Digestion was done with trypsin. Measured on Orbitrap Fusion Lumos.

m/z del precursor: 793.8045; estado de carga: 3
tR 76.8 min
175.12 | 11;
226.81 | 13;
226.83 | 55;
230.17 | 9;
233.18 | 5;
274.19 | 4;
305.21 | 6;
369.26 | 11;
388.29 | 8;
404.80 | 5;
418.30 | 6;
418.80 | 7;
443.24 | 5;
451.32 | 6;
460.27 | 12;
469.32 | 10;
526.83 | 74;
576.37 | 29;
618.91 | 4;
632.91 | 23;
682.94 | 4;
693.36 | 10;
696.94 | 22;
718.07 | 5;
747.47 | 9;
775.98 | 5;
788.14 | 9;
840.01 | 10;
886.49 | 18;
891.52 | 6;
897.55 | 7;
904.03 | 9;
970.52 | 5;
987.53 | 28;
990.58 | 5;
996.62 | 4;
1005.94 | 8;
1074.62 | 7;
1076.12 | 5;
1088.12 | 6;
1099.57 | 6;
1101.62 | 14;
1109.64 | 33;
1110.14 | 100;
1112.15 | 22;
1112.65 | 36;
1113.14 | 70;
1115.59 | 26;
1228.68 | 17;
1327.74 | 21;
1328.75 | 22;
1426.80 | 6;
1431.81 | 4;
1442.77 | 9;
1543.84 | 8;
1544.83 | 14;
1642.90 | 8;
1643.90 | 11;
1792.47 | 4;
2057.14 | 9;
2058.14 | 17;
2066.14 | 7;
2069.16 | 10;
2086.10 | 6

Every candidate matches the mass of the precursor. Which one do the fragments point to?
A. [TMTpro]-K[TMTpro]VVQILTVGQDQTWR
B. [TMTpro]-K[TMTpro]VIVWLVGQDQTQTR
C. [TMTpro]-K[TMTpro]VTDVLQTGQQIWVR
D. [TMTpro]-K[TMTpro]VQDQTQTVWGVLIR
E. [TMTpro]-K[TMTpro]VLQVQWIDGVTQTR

Option C: [TMTpro]-K[TMTpro]VTDVLQTGQQIWVR. Matched b and y ions stand at 5 for A, 5 for B, 22 for C, 5 for D and 5 for E.

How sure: almost certain, 99%
Peak labels:
175.12  y1+
274.19  y2+
305.21  tag ion
369.26  b1++
418.80  b2++
443.24  y3-NH3+
460.27  y3+
469.32  b3++
526.83  b4++
576.37  b5++
632.91  b6++
696.94  b7++
747.47  b8++
775.98  b9++
788.14  precursor-NH3+++
840.01  b10++
886.49  y7+
904.03  b11++
970.52  y8-NH3+
987.53  y8+
1115.59  y9+
1228.68  y10+
1327.74  y11+
1328.75  y11+ isotope
1442.77  y12+
1543.84  y13+
1544.83  y13+ isotope
1642.90  y14+
1643.90  y14+ isotope